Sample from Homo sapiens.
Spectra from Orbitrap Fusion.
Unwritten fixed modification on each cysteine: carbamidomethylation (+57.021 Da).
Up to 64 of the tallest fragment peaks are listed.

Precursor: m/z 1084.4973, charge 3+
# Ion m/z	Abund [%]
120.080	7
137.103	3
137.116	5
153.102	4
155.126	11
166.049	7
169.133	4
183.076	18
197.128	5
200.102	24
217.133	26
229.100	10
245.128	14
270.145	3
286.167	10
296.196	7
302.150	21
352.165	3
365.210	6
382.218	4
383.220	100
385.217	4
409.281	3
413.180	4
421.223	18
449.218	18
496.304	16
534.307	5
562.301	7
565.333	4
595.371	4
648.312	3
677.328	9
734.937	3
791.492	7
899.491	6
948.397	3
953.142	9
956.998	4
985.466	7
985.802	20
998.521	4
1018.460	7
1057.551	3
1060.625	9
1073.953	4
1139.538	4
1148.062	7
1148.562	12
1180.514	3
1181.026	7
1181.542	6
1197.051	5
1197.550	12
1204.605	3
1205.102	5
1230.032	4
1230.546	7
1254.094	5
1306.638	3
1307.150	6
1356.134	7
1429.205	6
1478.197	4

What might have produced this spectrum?
AQPFGFIDS(ph)DT(ph)DAEEER(+10)IPATPVVIPMK(+8) [very strong]

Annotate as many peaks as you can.
120.080 immonium F; 137.116 y1-H2O; 155.126 y1; 169.133 int. PV-CO; 183.076 b2-NH3; 197.128 int. PV; 200.102 b2; 217.133 int. PF-CO; 229.100 int. PM; 245.128 int. PF; 270.145 int. PAT; 286.167 y2; 296.196 int. PVV; 302.150 int. PFG; 352.165 int. FGF; 365.210 y3-H2O; 383.220 y3; 409.281 int. PVVI; 449.218 int. PFGF; 496.304 y4; 562.301 int. PFGFI; 565.333 int. PATPVV; 595.371 y5; 648.312 b6; 677.328 int. PFGFID; 734.937 y13²⁺; 791.492 y7; 899.491 y16²⁺; 998.521 y18-H3PO4²⁺; 1060.625 y10; 1139.538 y20-H3PO4²⁺; 1197.051 y21-H3PO4²⁺; 1197.550 y21-H3PO4²⁺+i

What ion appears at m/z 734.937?
The peak at m/z 734.937 belongs to y13²⁺, i.e. the last 13 residues (ERIPATPVVIPMK), charge 2+.

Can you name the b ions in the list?
b2 and b6.

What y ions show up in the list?
y1, y2, y3, y4, y5, y7, y10, y13 and y16.

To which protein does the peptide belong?
Mediator of DNA damage checkpoint protein 1 (MDC1, Q14676), residues 321 to 348.